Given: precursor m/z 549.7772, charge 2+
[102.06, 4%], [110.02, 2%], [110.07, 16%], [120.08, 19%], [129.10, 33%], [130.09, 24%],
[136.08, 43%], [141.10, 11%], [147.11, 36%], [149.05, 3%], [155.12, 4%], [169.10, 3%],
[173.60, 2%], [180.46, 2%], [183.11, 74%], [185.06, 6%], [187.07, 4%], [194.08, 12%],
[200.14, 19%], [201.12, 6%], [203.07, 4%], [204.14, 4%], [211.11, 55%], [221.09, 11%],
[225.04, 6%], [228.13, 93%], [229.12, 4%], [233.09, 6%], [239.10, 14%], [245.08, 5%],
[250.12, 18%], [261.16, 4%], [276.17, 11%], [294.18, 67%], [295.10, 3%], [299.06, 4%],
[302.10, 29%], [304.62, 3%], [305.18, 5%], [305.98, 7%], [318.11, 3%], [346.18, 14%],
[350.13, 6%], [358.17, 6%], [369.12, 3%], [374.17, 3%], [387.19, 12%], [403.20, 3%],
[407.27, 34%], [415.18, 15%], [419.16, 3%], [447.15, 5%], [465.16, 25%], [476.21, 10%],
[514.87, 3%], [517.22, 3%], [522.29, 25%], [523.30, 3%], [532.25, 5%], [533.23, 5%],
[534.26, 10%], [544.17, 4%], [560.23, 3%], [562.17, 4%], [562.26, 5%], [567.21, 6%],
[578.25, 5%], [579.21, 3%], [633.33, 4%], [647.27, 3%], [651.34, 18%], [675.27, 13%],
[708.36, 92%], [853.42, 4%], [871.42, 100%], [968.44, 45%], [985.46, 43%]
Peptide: LNYGEDLFK
Match confidence: almost certain, 99%
Modifications: none | Formula: C51H75N11O16 | Calculated monoisotopic mass: 1097.5393 Da | Matched intensity: 72% | Backbone bonds with an ion: 8 of 8 | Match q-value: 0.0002 | Species: Clostridioides difficile | Order not shown by the fragments: none
Annotation: 102.06 immonium E; 120.08 immonium F; 129.10 y1-18; 130.09 y1-17; 136.08 immonium Y; 147.11 y1; 187.07 int. GE; 200.14 a2; 201.12 int. DL-28; 211.11 b2-17; 228.13 b2; 229.12 int. DL; 245.08 int. ED; 261.16 int. LF; 276.17 y2-18; 294.18 y2; 302.10 int. GED; 350.13 int. YGE; 374.17 b3-17; 407.27 y3; 415.18 int. GEDL; 465.16 int. YGED; 522.29 y4; 560.23 b5-17; 633.33 y5-18; 651.34 y5; 675.27 b6-17; 708.36 y6; 853.42 y7-18; 871.42 y7; 968.44 y8-17; 985.46 y8

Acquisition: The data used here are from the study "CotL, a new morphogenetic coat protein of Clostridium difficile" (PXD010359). Material from Clostridioides difficile 630 was analysed. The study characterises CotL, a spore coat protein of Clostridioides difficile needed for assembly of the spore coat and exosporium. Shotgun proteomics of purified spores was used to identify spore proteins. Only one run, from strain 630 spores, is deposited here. Recorded for this sample: strain: 630; material: spores; extract: total spore proteins, urea 8 M. The peptides come from proteins digested with trypsin. MS instrument: Q Exactive HF | fragmentation: HCD.